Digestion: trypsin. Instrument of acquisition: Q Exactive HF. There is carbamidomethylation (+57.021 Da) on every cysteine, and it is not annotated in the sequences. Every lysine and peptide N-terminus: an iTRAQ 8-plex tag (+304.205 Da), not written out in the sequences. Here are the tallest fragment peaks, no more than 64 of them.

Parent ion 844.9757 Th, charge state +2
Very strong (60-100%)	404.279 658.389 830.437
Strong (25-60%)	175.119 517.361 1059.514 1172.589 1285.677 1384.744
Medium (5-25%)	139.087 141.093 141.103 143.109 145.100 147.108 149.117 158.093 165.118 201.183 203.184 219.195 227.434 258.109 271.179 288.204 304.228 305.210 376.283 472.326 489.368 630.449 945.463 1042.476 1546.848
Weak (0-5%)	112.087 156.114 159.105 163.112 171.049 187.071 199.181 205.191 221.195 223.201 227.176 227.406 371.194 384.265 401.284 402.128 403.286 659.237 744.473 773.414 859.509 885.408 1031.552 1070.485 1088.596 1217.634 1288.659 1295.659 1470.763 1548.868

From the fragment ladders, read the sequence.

Neutral precursor mass: 1687.937 Da, from m/z 844.9757 at charge 2+.

y ladder, starting at 19.018 for water plus a proton, read from the C-terminus:
y1 175.119: +156.101 = R
y2 288.204: +113.085 = L/I
y3 401.284: +113.080 = L/I
y4 472.326: +71.042 = A
y(n) 658.389: +186.063 = perhaps W, or A + D, or E + G (order unknown)
y(n) 773.414: +115.025 = maybe D
y(n) 830.437: +57.023 = G
y(n) 945.463: +115.026 = D
y(n) 1059.514: +114.051 = N
y(n) 1172.589: +113.075 = L/I
y(n) 1285.677: +113.088 = L/I
From the last y ion to the intact peptide (MH+): 403.27 = V with the terminal +304.21

b series (read from the N-terminus; start 1.007, a proton):
b1 404.279: +403.272 = V with the terminal +304.21
b2 517.361: +113.082 = L/I
b3 630.449: +113.088 = L/I
b5 859.509: +229.060 = perhaps D + N (order unknown)
b(n) 1088.596: +229.087 = perhaps D + N, or Q + T (order unknown)
b(n) 1217.634: +129.038 = E
b(n) 1288.659: +71.025 = A
Step from the final b ion to the whole peptide (MH+ - H2O): 382.27 = a gap, not read here

Given the precursor mass, the b ion at 1088.596 and the y ion at 658.389 break bonds that are 57.03 apart: G

That gives VLLNDG{115.025}GEALLR; these steps do not settle the rest. Leu and Ile weigh the same, so both are written L.

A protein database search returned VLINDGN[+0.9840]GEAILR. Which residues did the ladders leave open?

Gap 115.025 -> N[+0.9840] (115.027)
The peptide's calculated mass is 1687.941 Da.

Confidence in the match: confident, 99%
Peak identities: y1 = 175.119, y2 = 288.204, y3 = 401.284, y4 = 472.326, y6 = 658.389, y7 = 773.414, y8 = 830.437, y9 = 945.463, y10 = 1059.514, y11 = 1172.589, y12 = 1285.677, b1 = 404.279, b2 = 517.361, b3 = 630.449, b5 = 859.509, b8 = 1088.596, b9 = 1217.634, b10 = 1288.659, y1-NH3 = 158.093, y2-NH3 = 271.179, y3-NH3 = 384.265, y10-NH3 = 1042.476, b11-NH3 = 1384.744, a1 = 376.283, a2 = 489.368, GE internal = 187.071, LI-CO internal = 199.181, LI internal = 227.176, GEA internal = 258.109, GEAI internal = 371.194, NDGN[+0.9840] internal = 402.128, imm R-NH3 = 112.087, tag ion = 305.210